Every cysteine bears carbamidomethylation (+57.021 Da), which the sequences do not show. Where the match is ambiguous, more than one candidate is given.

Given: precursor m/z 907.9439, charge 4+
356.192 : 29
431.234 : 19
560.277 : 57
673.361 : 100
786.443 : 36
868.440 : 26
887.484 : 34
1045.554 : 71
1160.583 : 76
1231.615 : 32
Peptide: GANIYMDFPSVGATQNLMMAATLADGTTIIENAAR
ID confidence: 0.90
Close rivals: none close
Mods: none; Chemical formula: C155H250N42O52S3; Calculated mass: 3627.7371 Da; Intensity explained: 95%; Bonds covered: 9 of 34; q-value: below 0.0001; Source protein: UDP-N-acetylglucosamine 1-carboxyvinyltransferase 1 (murA1, Q8DT57); Protein positions: 157-191; Taxon: Streptococcus mutans; Observed mass: 3627.746 Da; Order not fixed by the main ion series: G1-I4, Y5-L23, G26-T27, N32-R35
Annotated peaks: [(356.192, "b4"), (431.234, "y4"), (560.277, "y5"), (673.361, "y6"), (786.443, "y7"), (887.484, "y8"), (1045.554, "y10"), (1160.583, "y11"), (1231.615, "y12")]

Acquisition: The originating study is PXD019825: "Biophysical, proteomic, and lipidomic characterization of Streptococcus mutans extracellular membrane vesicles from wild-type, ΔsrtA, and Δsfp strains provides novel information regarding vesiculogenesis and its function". Taxonomy: Streptococcus mutans serotype C. Sample conditions: material: cytoplasmic membrane; medium: Terleckyj defined medium; genotype: sfp deletion. Protein cleavage by trypsin. These spectra were measured on Q Exactive HF.